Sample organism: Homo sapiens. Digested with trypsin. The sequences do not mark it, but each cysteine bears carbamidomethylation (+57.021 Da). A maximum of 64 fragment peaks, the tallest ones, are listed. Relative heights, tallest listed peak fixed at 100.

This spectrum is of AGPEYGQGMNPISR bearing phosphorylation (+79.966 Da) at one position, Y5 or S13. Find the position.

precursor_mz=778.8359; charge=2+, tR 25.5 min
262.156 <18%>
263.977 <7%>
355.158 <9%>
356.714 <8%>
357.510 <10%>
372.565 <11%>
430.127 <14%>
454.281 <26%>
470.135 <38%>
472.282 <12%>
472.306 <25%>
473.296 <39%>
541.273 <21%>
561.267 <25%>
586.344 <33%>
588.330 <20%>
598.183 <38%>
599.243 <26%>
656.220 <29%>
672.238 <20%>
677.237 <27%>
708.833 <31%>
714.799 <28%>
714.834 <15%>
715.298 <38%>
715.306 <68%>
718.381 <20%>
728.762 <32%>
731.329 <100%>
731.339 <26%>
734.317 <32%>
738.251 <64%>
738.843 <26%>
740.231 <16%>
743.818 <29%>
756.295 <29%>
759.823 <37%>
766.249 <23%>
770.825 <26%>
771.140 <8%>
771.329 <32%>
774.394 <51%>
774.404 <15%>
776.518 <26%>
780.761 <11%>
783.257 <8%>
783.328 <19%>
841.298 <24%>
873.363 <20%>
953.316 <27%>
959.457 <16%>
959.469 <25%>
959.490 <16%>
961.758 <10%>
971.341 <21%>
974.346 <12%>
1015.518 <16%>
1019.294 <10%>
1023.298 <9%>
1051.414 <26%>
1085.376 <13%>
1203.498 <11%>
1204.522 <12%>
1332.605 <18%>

Y5 bears the modification, and the peptide is AGPEY(+79.97)GQGMNPISR. Evidence: b5 at 598.183, y7 at 774.394 and y9 at 959.469. Fits Y5. Does not fit S13.

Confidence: secure, 99%
Assignments:
- 262.156: y2
- 472.282: y4
- 774.394: y7
- 959.469: y9
- 714.799: y12 2+
- 355.158: b4
- 598.183: b5
- 783.257: b7
- 971.341: b9
- 1085.376: b10
- 454.281: y4-H2O
- 734.317: y13-H2O 2+
- 766.249: b7-NH3
- 953.316: b9-H2O
- 715.298: y12 2+ isotope